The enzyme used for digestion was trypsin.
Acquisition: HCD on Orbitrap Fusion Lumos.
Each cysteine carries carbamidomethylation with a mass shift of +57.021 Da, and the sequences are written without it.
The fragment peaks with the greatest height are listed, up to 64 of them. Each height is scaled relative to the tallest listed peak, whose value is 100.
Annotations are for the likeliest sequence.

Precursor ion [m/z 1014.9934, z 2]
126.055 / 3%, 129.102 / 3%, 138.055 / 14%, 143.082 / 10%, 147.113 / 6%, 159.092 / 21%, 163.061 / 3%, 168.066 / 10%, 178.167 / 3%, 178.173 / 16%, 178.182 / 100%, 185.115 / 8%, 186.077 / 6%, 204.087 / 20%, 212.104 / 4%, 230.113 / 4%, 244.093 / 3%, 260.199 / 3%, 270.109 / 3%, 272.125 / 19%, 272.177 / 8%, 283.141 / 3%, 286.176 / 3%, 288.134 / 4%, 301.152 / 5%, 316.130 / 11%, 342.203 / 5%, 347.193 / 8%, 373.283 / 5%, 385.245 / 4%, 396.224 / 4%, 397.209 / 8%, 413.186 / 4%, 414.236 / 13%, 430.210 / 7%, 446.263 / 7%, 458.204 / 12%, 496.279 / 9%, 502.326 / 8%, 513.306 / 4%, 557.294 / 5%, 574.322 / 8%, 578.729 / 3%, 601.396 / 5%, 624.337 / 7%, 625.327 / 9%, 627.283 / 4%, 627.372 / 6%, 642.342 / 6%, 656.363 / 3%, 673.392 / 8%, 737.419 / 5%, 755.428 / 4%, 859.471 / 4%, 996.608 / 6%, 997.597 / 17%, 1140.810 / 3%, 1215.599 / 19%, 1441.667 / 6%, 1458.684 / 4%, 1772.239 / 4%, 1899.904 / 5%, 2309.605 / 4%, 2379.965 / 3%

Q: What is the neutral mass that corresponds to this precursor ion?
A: 2027.972 Da, which is the difference m/z − 1.00728 multiplied by 2.

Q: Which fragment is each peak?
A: immonium W at 159.092; y11 at 1215.599; b3 at 272.125; b4 at 458.204; b2 at 143.082; y5 at 574.322; y6 at 673.392; y3 at 347.193; y4 at 446.263; a4 at 430.210; y1 at 147.113; y13-NH3 at 1441.667; y5-NH3 at 557.294; y7 at 859.471; y13 at 1458.684; y1-H2O at 129.102; int(PDG) at 270.109; y6-NH3 at 656.363

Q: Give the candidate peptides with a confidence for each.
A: AAEWIQDPDGSWVQVAEK
Posterior probability: 99%

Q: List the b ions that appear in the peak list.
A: b2, b3 and b4.

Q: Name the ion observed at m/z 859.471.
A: m/z: 859.471 | Ion: y7 | Description: the last 7 residues (WVQVAEK), charge 1+

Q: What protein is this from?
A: Immunoglobulin superfamily member 8 (Igsf8, Q8R366, Mus musculus), residues 270 to 287.